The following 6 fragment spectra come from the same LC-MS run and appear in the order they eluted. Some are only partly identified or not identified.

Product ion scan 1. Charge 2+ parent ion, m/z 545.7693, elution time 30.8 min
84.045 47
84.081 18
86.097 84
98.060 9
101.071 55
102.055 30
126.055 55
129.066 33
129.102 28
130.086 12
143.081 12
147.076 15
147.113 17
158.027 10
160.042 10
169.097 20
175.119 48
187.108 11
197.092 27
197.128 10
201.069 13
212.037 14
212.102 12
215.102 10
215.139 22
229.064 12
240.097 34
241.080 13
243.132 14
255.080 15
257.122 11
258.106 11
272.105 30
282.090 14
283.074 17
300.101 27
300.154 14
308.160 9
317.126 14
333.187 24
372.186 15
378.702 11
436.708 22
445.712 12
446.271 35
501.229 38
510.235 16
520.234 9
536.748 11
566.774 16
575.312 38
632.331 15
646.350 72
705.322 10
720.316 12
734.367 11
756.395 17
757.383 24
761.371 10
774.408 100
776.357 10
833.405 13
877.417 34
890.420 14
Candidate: unknown
Observed mass: 1089.524 Da

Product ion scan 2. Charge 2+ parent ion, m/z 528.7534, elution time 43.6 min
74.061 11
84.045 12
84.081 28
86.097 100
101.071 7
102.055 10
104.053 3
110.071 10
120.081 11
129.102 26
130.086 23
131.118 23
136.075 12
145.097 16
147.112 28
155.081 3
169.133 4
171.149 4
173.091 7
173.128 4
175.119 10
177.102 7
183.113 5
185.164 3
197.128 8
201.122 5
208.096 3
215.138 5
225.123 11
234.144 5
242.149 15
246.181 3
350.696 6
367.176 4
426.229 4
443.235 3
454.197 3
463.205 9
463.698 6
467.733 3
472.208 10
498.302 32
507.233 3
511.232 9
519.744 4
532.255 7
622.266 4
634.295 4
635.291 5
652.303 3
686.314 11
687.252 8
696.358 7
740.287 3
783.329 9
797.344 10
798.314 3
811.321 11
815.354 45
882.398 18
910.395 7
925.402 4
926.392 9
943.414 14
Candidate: unidentified
Observed mass: 1055.492 Da

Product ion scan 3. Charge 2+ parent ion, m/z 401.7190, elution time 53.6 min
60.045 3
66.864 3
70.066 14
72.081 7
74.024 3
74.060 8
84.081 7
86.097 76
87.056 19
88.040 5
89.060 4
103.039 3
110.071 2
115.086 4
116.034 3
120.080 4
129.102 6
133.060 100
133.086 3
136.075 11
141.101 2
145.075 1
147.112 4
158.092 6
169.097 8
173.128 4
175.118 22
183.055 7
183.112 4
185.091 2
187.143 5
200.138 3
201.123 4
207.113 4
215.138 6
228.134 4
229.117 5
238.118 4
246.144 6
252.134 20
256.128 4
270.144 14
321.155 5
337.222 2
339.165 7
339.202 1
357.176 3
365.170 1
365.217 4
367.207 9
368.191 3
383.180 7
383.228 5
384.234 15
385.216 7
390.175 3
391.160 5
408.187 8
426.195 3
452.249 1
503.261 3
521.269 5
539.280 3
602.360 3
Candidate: no reliable match
Observed mass: 801.423 Da

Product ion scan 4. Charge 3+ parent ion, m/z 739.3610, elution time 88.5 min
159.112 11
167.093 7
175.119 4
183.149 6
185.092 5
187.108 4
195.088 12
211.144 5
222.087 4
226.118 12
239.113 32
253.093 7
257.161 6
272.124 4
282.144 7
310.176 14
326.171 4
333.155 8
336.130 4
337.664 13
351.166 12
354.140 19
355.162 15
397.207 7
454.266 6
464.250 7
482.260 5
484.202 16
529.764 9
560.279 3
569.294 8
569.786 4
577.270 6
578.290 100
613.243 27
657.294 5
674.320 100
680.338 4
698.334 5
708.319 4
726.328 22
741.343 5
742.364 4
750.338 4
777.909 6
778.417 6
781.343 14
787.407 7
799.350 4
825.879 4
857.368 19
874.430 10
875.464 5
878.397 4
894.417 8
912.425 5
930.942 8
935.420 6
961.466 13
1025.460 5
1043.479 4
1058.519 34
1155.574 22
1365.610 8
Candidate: unidentified
Observed mass: 2215.061 Da

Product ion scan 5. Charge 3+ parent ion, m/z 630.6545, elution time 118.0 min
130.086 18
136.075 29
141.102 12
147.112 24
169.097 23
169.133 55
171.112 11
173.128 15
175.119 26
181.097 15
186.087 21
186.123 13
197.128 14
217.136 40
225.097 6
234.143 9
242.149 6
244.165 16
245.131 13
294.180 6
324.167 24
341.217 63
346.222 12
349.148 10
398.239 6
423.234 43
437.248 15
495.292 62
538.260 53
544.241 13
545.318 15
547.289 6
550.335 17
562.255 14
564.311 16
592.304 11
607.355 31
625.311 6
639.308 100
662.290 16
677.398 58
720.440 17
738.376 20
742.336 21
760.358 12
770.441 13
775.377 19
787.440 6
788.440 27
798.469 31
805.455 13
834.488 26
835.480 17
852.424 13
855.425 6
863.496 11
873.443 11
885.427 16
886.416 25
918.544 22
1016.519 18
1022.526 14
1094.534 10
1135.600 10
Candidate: no reliable match
Observed mass: 1888.942 Da

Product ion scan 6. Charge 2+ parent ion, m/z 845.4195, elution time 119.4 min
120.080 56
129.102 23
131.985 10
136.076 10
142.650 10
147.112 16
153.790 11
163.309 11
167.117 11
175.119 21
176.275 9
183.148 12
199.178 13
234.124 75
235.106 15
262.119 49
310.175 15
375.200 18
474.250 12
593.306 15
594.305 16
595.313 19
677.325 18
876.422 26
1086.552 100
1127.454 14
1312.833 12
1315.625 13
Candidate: not identified
Observed mass: 1688.824 Da

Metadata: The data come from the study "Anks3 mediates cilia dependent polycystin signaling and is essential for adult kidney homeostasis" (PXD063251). The sample was sourced from Mus musculus. Anti-Anks3 immunoprecipitation with Protein G magnetic beads; SDS-PAGE, 75 kDa band excised, in-gel reduction, alkylation and trypsin digestion; nanoACQUITY C18 nanoLC, Orbitrap HCD MS/MS, label-free quantitation, triplicate injections. Experimental condition: strain: Pkd1 flox/flox; Pax8rtTA; TetOCre; material: primary kidney cell culture; extract: anti-Anks3 immunoprecipitate, 75 kDa gel band. Proteolysis was carried out with trypsin. Mass spectrometer: Q Exactive Plus.